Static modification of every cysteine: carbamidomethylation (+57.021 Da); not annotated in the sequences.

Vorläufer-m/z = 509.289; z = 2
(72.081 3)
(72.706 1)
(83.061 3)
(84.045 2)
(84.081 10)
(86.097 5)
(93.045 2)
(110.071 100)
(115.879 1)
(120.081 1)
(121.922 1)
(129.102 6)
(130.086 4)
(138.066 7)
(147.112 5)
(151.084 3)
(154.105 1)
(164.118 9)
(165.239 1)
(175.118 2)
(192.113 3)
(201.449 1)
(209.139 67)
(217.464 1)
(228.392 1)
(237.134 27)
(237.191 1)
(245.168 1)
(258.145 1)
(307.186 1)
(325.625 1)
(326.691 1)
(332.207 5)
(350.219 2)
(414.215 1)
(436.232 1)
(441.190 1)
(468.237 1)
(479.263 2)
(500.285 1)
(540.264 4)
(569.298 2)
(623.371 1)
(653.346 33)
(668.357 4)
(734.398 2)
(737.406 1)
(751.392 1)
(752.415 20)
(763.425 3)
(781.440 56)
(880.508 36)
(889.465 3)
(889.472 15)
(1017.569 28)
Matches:
1. HVLVTLGEK and a sodium ion in place of a proton (+21.982 Da), position not fixed by the fragments | fairly confident
Matched peaks: y1 +K = 147.112 | y4 +LGE(+21.98) = 468.237 | y5 +T = 569.298 | y6 +V = 668.357 | y7 +L = 781.440 | y8 +V = 880.508 | b2 +HV = 237.134 | b3 +L = 350.219 | b6 2+ +VTL = 332.207 | b8 2+ +GE(+21.98) = 436.232 | y1-H2O = 129.102 | y1-NH3 = 130.086 | y7-H2O = 763.425 | a2 = 209.139 | p-H2O 2+ = 500.285 | p = 1017.569 | immonium V = 72.081 | immonium K-NH3 = 84.081 | immonium L/I = 86.097 | immonium H = 110.071

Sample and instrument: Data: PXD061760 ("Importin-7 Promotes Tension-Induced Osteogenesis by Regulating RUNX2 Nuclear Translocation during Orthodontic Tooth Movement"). This sample is of Rattus norvegicus origin. The sample: material: bone marrow mesenchymal stem cells (lysate); pull-down: IgG control; extract: immunoprecipitate. Proteins were subjected to digestion with trypsin. Acquisition was done on Q Exactive. Note that fragments of known charge are reported as if singly charged.